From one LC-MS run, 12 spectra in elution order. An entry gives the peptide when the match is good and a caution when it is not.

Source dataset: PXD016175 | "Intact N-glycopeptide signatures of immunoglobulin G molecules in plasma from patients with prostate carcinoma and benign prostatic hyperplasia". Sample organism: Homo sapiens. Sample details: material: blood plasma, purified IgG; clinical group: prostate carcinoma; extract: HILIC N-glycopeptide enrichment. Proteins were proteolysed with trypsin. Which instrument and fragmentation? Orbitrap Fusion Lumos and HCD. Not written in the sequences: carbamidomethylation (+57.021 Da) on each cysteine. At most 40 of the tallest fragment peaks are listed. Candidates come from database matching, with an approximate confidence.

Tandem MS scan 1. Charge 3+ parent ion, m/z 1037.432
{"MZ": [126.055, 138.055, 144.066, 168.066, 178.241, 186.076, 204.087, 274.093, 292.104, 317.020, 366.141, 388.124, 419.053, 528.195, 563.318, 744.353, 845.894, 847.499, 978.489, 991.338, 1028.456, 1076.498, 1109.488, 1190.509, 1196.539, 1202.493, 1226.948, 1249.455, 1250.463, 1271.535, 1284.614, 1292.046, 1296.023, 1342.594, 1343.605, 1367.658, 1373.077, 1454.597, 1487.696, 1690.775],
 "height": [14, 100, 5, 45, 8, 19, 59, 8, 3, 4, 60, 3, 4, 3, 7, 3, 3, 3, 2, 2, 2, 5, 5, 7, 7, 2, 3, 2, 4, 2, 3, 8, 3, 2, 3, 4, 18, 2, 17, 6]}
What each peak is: -
Putative peptide: no reliable match

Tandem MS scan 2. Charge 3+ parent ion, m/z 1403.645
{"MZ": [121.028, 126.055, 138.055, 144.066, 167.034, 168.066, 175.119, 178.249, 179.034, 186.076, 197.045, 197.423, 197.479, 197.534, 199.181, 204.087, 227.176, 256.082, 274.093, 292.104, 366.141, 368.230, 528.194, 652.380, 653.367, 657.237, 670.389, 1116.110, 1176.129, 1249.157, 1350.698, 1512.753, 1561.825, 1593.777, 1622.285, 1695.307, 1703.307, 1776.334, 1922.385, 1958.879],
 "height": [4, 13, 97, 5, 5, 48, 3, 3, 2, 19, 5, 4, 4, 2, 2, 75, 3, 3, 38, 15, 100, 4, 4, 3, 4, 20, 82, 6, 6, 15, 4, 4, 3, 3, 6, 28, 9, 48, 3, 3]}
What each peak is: -
Putative peptide: unassigned

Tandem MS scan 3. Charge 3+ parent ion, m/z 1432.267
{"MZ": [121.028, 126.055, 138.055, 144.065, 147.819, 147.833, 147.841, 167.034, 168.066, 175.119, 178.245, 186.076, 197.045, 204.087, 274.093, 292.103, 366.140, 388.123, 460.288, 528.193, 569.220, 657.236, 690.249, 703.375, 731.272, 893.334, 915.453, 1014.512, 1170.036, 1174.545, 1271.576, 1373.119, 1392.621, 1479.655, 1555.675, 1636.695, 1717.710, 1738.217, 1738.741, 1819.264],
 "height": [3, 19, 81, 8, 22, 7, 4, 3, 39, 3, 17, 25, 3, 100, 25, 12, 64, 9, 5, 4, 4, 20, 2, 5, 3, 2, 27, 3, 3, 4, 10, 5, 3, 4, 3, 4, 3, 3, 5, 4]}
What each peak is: 175.12 = y1, 460.29 = y4, 703.38 = y6, 915.45 = y8, 1014.51 = y9, 1174.55 = y10, 1392.62 = y12, 1479.66 = y13, 1636.70 = b15, 138.06 = ox HexNAc fragment, 144.07 = ox HexNAc fragment, 168.07 = ox HexNAc-2H2O, 186.08 = ox HexNAc-H2O, 204.09 = ox HexNAc, 274.09 = ox NeuAc-H2O, 292.10 = ox NeuAc, 366.14 = ox HexHexNAc, 528.19 = ox Hex2HexNAc, 657.24 = ox HexHexNAcNeuAc, 1170.04 = Y0^2, 1271.58 = Y1^2, 1373.12 = Y2^2
Putative peptide: GLTFQQN(+1954.70)ASSMCVPDQDTAIR at M+1
Probability correct: 0.90

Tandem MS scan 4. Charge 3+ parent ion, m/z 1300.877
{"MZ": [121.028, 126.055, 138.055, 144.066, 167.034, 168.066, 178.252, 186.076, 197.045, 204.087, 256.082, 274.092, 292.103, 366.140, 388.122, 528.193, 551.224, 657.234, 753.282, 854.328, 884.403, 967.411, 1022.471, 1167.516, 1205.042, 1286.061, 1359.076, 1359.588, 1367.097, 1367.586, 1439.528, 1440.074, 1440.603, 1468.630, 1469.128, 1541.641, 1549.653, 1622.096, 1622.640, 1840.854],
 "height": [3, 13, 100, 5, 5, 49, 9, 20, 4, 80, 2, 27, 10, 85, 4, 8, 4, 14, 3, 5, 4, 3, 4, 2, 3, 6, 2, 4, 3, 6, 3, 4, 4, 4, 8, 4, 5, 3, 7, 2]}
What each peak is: 551.22 = y4, 753.28 = y6, 854.33 = y7, 967.41 = y8, 1167.52 = y10, 138.06 = ox HexNAc fragment, 144.07 = ox HexNAc fragment, 168.07 = ox HexNAc-2H2O, 186.08 = ox HexNAc-H2O, 204.09 = ox HexNAc, 274.09 = ox NeuAc-H2O, 292.10 = ox NeuAc, 366.14 = ox HexHexNAc, 528.19 = ox Hex2HexNAc, 657.23 = ox HexHexNAcNeuAc, 1022.47 = Y1^2, 1205.04 = Y3^2, 1286.06 = Y4^2, 1367.10 = Y5^2, 1840.85 = Y0
Putative peptide: YLPVN(+2059.73)SSLLTSDCSER
Probability correct: 0.90

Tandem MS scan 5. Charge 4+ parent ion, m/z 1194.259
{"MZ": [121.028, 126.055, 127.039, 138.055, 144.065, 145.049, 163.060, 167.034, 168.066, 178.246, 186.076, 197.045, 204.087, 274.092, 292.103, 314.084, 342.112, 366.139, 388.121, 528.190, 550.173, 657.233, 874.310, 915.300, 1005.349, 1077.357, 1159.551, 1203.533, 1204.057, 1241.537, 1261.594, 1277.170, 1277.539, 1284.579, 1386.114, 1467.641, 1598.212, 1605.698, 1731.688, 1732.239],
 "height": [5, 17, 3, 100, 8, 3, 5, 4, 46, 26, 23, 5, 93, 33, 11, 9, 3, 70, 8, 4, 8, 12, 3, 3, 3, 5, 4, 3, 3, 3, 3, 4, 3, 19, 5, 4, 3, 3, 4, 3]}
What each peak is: -
Putative peptide: not identified

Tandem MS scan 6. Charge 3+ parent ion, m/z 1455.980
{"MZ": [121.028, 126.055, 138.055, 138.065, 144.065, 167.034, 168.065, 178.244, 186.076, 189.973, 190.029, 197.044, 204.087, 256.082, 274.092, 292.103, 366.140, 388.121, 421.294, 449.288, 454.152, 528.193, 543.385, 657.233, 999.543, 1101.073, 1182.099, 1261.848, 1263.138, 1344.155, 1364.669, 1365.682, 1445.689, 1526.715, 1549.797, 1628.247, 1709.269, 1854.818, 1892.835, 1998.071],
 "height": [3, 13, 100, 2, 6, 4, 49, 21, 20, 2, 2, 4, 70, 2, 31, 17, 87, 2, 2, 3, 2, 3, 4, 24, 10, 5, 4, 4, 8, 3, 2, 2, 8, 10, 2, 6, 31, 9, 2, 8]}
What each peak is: -
Putative peptide: no confident match

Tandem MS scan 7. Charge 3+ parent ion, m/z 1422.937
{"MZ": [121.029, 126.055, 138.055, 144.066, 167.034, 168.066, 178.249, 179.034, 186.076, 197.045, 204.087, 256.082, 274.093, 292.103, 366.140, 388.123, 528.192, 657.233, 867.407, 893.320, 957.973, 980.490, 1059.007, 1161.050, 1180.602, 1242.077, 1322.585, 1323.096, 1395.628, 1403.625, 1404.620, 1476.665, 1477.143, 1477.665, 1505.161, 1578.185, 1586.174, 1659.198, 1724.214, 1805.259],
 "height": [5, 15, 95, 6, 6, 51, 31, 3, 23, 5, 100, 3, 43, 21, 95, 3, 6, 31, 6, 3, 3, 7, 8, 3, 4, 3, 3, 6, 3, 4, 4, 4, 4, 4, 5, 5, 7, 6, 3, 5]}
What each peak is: -
Putative peptide: no confident match

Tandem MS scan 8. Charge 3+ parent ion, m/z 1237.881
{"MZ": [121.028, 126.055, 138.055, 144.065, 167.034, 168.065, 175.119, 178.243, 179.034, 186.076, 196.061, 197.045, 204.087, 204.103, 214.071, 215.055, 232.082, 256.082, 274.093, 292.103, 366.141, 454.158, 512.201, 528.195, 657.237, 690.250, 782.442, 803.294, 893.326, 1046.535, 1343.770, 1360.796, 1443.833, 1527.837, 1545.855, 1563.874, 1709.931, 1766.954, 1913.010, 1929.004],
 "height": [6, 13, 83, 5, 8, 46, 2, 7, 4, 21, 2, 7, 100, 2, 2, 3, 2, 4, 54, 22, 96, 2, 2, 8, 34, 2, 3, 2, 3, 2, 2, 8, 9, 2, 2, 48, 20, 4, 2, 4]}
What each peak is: -
Putative peptide: unidentified

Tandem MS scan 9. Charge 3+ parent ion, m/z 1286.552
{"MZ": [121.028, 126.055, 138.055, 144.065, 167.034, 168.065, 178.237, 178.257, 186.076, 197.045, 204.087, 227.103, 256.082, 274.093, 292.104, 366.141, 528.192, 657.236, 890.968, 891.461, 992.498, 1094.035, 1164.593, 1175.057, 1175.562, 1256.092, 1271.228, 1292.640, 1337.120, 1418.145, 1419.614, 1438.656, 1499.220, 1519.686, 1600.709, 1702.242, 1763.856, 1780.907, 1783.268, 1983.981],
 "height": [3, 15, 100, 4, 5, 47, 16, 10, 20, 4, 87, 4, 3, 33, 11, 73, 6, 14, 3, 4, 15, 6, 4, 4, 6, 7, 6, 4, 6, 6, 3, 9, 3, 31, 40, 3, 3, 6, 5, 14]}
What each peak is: -
Putative peptide: unknown

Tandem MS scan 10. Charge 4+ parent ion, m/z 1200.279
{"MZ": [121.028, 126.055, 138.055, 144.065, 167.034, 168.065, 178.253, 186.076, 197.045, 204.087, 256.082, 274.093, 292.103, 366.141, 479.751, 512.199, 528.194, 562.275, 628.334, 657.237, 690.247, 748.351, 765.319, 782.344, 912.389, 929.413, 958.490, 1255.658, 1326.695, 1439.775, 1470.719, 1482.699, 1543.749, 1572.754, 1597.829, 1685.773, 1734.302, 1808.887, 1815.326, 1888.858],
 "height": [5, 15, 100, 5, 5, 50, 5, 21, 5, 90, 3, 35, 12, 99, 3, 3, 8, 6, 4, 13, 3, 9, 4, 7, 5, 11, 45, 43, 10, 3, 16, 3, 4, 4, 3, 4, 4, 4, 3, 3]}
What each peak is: 562.28 = y5, 748.35 = y6, 958.49 = y8, 479.75 = y8^2, 1255.66 = y11, 628.33 = y11^2, 1326.70 = y12, 1439.78 = y13, 782.34 = b7, 929.41 = b8, 1482.70 = b14, 765.32 = b7-17, 912.39 = b8-17, 138.06 = ox HexNAc fragment, 144.07 = ox HexNAc fragment, 168.07 = ox HexNAc-2H2O, 186.08 = ox HexNAc-H2O, 204.09 = ox HexNAc, 274.09 = ox NeuAc-H2O, 292.10 = ox NeuAc, 366.14 = ox HexHexNAc, 512.20 = ox HexHexNAcFuc, 528.19 = ox Hex2HexNAc, 657.24 = ox HexHexNAcNeuAc, 1470.72 = Y1^2, 1543.75 = Y1+Fuc^2, 1734.30 = Y4^2, 1815.33 = Y5^2
Putative peptide: NPNNDQVFPN(+2059.73)GTLAPSIPIWGGSWR at M+1
Probability correct: 0.90

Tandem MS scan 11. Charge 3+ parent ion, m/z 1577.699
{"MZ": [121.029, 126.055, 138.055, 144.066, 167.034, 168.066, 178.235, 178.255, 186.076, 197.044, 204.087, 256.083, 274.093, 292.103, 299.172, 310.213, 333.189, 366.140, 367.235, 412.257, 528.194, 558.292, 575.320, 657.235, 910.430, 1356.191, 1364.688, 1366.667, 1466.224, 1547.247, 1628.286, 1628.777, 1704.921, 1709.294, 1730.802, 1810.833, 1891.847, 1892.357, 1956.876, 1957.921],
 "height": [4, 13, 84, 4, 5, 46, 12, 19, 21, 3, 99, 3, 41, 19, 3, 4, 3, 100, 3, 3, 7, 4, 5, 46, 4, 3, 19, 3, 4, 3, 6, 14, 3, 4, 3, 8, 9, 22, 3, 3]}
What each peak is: 333.19 = y3, 299.17 = b3, 412.26 = b4, 575.32 = b5, 1704.92 = b16, 558.29 = b5-17, 138.06 = ox HexNAc fragment, 144.07 = ox HexNAc fragment, 168.07 = ox HexNAc-2H2O, 186.08 = ox HexNAc-H2O, 204.09 = ox HexNAc, 274.09 = ox NeuAc-H2O, 292.10 = ox NeuAc, 366.14 = ox HexHexNAc, 528.19 = ox Hex2HexNAc, 657.24 = ox HexHexNAcNeuAc, 1364.69 = Y1^2, 1628.29 = Y4^2, 310.21 = internal-PVL, 1628.78 = Y4^2 iso1
Putative peptide: QIGLYPVLVIDSSGYVNPN(+2204.77)YTGR at M+1
Probability correct: 0.90

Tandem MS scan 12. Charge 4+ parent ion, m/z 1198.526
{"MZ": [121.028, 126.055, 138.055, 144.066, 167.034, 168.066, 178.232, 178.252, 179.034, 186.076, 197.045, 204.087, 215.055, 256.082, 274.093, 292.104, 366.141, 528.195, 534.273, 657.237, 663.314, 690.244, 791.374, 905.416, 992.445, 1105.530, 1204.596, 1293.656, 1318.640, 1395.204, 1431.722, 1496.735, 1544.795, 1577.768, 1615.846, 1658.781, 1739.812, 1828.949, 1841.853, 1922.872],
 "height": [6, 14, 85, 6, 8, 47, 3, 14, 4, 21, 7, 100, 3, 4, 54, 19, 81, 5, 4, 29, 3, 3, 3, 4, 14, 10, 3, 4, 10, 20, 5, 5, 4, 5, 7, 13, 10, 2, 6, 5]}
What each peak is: 534.27 = y4, 663.31 = y5, 791.37 = y6, 905.42 = y7, 992.45 = y8, 1105.53 = y9, 1204.60 = y10, 1318.64 = y11, 1431.72 = y12, 1544.80 = y13, 1615.85 = y14, 1828.95 = y16, 138.06 = ox HexNAc fragment, 144.07 = ox HexNAc fragment, 168.07 = ox HexNAc-2H2O, 186.08 = ox HexNAc-H2O, 204.09 = ox HexNAc, 274.09 = ox NeuAc-H2O, 292.10 = ox NeuAc, 366.14 = ox HexHexNAc, 528.20 = ox Hex2HexNAc, 657.24 = ox HexHexNAcNeuAc, 1293.66 = Y0^2, 1395.20 = Y1^2, 1496.74 = Y2^2, 1577.77 = Y3^2, 1658.78 = Y4^2, 1739.81 = Y5^2
Putative peptide: GTGN(+2204.77)DTVLNVALLNVISNQECNIK
Probability correct: 0.90